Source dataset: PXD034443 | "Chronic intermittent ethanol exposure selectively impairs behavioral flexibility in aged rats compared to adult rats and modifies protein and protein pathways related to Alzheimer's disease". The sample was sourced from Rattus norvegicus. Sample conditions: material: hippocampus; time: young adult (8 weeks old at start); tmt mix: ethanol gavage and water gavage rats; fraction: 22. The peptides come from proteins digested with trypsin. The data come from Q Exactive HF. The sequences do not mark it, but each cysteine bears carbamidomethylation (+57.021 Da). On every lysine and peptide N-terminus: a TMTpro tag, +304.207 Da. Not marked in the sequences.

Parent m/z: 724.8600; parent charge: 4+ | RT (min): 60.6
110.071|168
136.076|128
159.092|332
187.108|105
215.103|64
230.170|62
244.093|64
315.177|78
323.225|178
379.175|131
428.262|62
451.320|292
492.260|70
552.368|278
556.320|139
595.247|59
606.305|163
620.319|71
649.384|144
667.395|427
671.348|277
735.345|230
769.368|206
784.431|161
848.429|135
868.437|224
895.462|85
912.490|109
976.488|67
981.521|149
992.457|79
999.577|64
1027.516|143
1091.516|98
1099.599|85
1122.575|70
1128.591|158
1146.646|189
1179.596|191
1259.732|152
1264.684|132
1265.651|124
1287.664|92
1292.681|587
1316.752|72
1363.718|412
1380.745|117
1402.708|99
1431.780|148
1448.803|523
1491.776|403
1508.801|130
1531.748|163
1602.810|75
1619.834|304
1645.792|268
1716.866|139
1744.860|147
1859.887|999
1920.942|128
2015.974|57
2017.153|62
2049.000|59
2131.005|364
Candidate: YTEHSTVGLAQQWDQLDQLGM[Oxidation]R 99%
Theoretical neutral mass: 2895.4146 Da | Share of listed intensity explained: 41% | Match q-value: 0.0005 | Precursor neutral mass: 2895.411 Da
Matched peaks: immonium H at 110.071, immonium Y at 136.076, immonium W at 159.092, y3-CH4SO at 315.177, y3 at 379.175, y4-CH4SO at 428.262, y4 at 492.260, y5-CH4SO at 556.320, y5 at 620.319, y6-CH4SO at 671.348, y6 at 735.345, y7-CH4SO at 784.431, y7 at 848.429, y8-CH4SO at 912.490, y8 at 976.488, y9-CH4SO at 1027.516, y9 at 1091.516, b7 at 1122.575, b8 at 1179.596, a9 at 1264.684, b9 at 1292.681, b10 at 1363.718, b11 at 1491.776, b12-NH3 at 1602.810, b12 at 1619.834, b14 at 1920.942, b15 at 2049.000